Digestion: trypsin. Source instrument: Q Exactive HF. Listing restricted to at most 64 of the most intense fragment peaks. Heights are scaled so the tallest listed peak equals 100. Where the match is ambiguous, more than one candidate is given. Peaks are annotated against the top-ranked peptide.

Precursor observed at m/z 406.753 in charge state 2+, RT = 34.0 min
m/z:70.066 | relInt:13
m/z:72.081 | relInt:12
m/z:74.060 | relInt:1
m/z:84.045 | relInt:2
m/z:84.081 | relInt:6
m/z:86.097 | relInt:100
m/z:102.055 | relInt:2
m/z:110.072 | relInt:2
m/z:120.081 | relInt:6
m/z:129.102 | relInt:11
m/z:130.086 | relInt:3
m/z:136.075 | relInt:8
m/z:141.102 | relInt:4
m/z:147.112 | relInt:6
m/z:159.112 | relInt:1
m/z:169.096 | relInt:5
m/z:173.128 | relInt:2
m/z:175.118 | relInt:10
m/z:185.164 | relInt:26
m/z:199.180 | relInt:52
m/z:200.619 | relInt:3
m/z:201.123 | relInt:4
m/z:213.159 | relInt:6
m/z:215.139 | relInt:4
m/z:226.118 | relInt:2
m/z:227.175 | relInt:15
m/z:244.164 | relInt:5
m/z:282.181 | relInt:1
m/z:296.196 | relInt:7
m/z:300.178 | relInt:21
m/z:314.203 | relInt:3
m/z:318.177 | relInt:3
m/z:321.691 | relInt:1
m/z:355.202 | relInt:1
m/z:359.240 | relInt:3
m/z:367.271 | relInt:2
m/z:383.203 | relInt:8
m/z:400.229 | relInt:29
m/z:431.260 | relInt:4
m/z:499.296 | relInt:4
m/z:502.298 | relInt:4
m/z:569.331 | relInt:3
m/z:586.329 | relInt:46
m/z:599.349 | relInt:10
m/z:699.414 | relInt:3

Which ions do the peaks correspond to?
y(1) +R	175.12
y(3) +PQ	400.23
y(4) +V	499.30
y(5) +S	586.33
y(6) +L	699.41
b(2) +LL	227.18
b(3) +S	314.20
y(3)-17	383.20
b(3)-18	296.20
a(2)	199.18
int LS-28	173.13
int LS	201.12
int PQ	226.12
immonium P	70.07
immonium V	72.08
immonium Q-17	84.05
immonium L/I	86.10

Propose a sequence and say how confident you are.
LLSVPQR
How sure: 0.99
Probably mixed in: VIPALNGK, 2+, precursor 406.25. Ions: y(1) 147.11, b(2) 213.16, y(3) 318.18, y(4) 431.26, y(5) 502.30, y(6) 599.35